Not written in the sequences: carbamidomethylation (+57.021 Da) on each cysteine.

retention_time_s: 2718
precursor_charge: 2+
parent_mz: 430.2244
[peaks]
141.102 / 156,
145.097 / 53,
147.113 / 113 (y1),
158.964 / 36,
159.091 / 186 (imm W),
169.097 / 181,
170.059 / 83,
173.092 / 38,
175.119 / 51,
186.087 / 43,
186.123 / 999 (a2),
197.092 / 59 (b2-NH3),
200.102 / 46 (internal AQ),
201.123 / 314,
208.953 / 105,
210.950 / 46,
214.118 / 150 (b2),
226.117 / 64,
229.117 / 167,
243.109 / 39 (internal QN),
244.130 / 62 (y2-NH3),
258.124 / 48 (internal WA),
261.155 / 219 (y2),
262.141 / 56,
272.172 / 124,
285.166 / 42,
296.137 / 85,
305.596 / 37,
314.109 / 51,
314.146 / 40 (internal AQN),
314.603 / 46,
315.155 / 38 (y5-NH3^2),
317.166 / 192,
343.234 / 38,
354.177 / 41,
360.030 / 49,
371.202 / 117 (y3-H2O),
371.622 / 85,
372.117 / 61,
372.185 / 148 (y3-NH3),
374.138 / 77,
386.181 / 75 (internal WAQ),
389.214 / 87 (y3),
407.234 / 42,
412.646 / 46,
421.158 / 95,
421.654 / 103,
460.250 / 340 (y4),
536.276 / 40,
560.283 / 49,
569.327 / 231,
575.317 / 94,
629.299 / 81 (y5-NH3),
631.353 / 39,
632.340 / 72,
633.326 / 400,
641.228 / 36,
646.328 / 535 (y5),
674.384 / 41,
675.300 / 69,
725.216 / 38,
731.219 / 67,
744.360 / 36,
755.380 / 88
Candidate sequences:
  NVWAQNK, probability 99%
PTMs: none; Molecular formula: C38H58N12O11; Calculated mass: 858.4348 Da; Intensity explained: 46%; Bond coverage: 5 of 6; Protein's organism: Bdellovibrio bacteriovorus; Neutral mass: 858.434 Da; Order taken from the database: N1-V2

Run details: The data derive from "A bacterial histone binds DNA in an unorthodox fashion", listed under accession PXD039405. The study tests whether the histone-fold protein Bd0055 is an abundant chromatin component in the predatory bacterium Bdellovibrio bacteriovorus. Label-free proteomics was done on whole cell extracts of attack-phase cells and on sucrose-gradient fractions (soluble top fraction versus nucleoid fraction) to measure protein abundance and nucleoid enrichment. This deposit holds whole cell extract runs and top-fraction runs, each in duplicate. Sample details: organism: Bdellovibrio bacteriovorus; material: cells; extract: whole cell extract; method: Q Exactive, HCD, 120 min gradient. The proteins were cleaved with trypsin. Ions fragmented via HCD.